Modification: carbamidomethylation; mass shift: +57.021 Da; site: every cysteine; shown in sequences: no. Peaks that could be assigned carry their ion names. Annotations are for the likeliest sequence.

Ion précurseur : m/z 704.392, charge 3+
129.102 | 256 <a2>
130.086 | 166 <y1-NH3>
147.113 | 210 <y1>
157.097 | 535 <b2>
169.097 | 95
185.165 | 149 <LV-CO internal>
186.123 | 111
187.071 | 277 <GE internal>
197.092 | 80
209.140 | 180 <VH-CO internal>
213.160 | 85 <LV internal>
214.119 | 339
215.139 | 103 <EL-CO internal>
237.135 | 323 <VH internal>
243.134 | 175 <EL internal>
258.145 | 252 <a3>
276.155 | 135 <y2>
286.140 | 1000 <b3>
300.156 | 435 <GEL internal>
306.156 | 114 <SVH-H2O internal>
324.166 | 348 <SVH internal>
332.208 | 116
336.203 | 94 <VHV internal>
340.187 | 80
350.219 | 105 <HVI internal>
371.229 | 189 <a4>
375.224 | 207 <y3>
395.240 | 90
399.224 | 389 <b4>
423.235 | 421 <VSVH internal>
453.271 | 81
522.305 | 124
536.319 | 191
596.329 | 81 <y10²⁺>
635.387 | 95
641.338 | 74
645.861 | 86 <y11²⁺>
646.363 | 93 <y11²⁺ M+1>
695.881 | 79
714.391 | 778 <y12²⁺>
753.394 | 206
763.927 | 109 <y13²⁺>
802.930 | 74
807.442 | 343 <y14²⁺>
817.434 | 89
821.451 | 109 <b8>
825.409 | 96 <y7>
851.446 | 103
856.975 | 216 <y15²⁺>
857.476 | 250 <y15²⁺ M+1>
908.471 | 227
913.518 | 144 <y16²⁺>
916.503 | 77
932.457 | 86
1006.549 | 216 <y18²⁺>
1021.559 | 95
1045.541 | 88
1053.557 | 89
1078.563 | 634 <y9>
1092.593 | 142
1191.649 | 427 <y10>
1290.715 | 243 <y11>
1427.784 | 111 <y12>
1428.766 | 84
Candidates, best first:
1) VGELVSVHVIPRPHTDVEK (near certain, 99%)
Modifications: none; Calculated monoisotopic mass: 2110.1535 Da; Bond coverage: 14 of 18; Residues whose order the peaks leave open: P11-R12, P13-D16

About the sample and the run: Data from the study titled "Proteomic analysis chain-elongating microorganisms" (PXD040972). Sample details: organism: Clostridium kluyveri-dominated enrichment culture; material: cell pellet; medium: mineral medium. Digestion of the proteins employed trypsin. Spectra from Q Exactive, fragmentation method HCD.